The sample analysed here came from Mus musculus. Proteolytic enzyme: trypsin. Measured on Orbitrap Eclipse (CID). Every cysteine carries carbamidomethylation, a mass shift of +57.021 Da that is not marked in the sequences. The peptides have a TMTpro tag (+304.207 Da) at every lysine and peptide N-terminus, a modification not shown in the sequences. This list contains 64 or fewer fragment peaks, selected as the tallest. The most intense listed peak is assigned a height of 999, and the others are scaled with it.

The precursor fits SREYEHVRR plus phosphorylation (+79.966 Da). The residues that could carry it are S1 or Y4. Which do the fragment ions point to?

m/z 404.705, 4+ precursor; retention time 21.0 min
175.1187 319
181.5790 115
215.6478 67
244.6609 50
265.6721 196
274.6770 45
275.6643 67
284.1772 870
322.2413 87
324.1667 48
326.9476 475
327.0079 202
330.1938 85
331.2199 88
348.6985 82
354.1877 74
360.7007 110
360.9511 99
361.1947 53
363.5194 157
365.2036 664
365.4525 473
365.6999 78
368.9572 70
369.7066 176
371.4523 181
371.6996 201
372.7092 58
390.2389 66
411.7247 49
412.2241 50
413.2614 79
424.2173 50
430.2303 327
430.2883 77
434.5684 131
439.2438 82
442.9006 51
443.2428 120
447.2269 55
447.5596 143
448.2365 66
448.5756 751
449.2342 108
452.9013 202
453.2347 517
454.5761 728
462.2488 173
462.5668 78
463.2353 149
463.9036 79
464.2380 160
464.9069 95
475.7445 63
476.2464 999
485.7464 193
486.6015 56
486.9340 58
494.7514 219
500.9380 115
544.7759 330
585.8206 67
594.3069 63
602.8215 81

It is on S1, making the peptide S[Phospho]REYEHVRR. What is seen for y6++ at 430.2303 and y7++ at 494.7514 fits S1 and does not fit Y4.

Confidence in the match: confident, 99%
Interpreted peaks: b5-H3PO4++ 476.2464 | y4++ 284.1772 | b6-H3PO4++ 544.7759 | y6++ 430.2303 | y1 175.1187 | y7++ 494.7514 | b2-H3PO4++ 265.6721 | y7-H2O++ 485.7464 | y2 331.2199 | b3-H3PO4++ 330.1938 | y5++ 348.6985 | y3-NH3 413.2614 | y3 430.2883 | y4-NH3++ 275.6643 | y3++ 215.6478 | b7-H3PO4++ 594.3069 | b4-H3PO4++ iso1 412.2241 | b4-H3PO4++ 411.7247